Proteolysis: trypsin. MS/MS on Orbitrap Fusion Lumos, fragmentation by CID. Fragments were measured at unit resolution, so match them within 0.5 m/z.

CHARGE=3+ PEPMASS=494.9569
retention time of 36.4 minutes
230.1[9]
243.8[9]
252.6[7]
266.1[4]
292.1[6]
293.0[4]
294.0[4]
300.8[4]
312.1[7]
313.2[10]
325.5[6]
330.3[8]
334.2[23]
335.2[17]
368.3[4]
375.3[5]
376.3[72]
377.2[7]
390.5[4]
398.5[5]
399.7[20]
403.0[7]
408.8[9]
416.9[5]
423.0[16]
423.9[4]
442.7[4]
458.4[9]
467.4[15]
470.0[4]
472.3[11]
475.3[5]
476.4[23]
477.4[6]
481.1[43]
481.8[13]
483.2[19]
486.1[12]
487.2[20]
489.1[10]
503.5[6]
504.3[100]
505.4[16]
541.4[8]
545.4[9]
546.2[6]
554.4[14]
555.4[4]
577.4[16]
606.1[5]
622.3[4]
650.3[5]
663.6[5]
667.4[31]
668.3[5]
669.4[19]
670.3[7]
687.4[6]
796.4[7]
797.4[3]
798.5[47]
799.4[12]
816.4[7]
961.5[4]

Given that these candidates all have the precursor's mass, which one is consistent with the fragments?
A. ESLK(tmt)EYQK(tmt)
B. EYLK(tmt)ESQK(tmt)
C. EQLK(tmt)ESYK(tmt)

A

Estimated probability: 0.99
Matched peaks: 312.1 b3-H2O, 330.3 b3, 334.2 y3²⁺, 376.3 y1, 377.2 y1 iso1, 399.7 b5-H2O²⁺, 408.8 b5²⁺, 423.0 y6³⁺, 481.1 b6-H2O²⁺, 487.2 y2-NH3, 489.1 precursor-H2O³⁺, 504.3 y2, 505.4 y2 iso1, 545.4 b7-H2O²⁺, 554.4 b7²⁺, 577.4 y5²⁺, 650.3 y3-NH3, 667.4 y3, 668.3 y3 iso1, 687.4 b4, 796.4 y4, 797.4 y4 iso1, 798.5 b5-H2O, 799.4 b5-H2O iso1, 816.4 b5, 961.5 b6-H2O